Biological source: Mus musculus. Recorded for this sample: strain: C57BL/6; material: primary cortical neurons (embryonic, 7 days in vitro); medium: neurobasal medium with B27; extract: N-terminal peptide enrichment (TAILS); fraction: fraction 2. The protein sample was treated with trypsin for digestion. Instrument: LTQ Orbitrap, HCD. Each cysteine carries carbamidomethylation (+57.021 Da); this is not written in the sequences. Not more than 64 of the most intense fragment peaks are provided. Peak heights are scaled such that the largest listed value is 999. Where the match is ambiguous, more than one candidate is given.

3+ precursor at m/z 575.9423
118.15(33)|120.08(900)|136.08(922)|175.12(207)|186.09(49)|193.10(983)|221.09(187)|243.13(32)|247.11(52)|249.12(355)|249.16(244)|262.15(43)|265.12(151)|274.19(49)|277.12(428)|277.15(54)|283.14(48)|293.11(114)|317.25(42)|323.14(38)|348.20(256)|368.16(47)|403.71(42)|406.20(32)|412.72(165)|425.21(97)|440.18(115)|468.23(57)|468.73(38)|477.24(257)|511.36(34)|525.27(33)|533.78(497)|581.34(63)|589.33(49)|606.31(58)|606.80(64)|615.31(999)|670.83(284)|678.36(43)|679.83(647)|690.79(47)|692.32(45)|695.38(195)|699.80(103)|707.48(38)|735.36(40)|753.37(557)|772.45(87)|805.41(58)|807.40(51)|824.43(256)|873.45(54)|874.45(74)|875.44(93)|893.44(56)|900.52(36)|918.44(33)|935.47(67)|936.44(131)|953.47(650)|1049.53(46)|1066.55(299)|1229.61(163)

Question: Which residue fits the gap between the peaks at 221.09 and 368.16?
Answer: Gap of 147.07 observed, consistent with residue mass 147.07 for phenylalanine (F).

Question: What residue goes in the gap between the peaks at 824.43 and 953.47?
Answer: The gap comes to 129.04. The residue that fits is glutamate (E), residue mass 129.04.

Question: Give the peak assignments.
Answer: 175.12 = y_1 +R, 262.15 = y_2 +S, 425.21 = y_3 +Y, 581.34 = y_4 +K(me2), 695.38 = y_5 +N, 348.20 = y_5++, 824.43 = y_6 +E, 412.72 = y_6++, 953.47 = y_7 +E, 477.24 = y_7++, 1066.55 = y_8 +I, 533.78 = y_8++, 1229.61 = y_9 +Y, 615.31 = y_9++, 679.83 = y_10++ +E, 753.37 = y_11++ +F, 221.09 = b_2 +GY, 368.16 = b_3 +F, 678.36 = y_5-NH3, 807.40 = y_6-NH3, 403.71 = y_6-H2O++, 935.47 = y_7-H2O, 936.44 = y_7-NH3, 468.23 = y_7-H2O++, 1049.53 = y_8-NH3, 525.27 = y_8-NH3++, 606.31 = y_9-H2O++, 606.80 = y_9-NH3++, 670.83 = y_10-H2O++, 193.10 = a_2, 243.13 = int IE, 249.12 = int FE-CO, 249.16 = int YI-CO, 265.12 = int EY-CO, 277.12 = int FE, 277.15 = int YI, 293.11 = int EY, 406.20 = int EYI, 440.18 = int YFE, 120.08 = imm(F), 136.08 = imm(Y)

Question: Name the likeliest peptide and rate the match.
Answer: {"GYFEYIEENK(me2)YSR": "90%"}

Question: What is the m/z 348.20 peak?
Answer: That's y_5++ at m/z 348.20, in other words the last 5 residues (NKYSR), charge 2+.